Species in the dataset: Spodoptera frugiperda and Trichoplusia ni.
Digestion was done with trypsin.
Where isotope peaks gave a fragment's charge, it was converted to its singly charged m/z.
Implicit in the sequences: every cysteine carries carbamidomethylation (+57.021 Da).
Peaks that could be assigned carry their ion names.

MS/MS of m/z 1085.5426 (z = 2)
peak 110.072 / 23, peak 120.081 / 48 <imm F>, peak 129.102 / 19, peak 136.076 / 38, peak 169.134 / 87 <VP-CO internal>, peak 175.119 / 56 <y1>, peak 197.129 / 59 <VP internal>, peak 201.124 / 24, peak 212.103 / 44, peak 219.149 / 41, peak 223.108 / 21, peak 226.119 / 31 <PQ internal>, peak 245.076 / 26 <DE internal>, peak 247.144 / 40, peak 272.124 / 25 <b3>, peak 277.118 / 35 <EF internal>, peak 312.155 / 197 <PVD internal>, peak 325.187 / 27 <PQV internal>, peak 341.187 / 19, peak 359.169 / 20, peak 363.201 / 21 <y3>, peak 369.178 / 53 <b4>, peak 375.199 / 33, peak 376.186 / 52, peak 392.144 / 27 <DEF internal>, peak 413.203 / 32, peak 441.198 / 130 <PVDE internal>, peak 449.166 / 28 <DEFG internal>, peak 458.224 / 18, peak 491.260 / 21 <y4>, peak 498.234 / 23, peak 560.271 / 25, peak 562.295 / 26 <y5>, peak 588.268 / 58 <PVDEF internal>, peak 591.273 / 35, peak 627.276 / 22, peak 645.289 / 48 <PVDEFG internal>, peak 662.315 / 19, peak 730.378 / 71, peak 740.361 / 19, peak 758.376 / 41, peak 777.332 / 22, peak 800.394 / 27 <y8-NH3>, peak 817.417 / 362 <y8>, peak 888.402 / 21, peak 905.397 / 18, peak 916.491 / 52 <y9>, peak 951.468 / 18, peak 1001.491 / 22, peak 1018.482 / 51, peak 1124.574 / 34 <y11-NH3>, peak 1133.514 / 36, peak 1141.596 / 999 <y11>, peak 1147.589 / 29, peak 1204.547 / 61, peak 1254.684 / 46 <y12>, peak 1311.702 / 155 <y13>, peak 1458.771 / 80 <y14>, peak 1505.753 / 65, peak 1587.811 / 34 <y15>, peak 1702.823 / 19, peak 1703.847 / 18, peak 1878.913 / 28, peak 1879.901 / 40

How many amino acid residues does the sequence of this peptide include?
Its length is 21 residues.

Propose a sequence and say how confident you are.
1. DGVPVDEFGLPQVPSAAQTSR: 99%

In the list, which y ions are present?
y1, y3, y4, y5, y8, y9, y11, y12, y13, y14 and y15.

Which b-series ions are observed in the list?
b3 and b4.

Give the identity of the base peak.
Ion: y11. m/z: 1141.596. Corresponds to the last 11 residues (PQVPSAAQTSR), charge 1+.

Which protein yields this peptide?
Charged multivesicular body protein 5 (Vps60, A0A1V0JHU4, Spodoptera frugiperda), residues 206 to 226 (not unique: other genes encoding it, 1).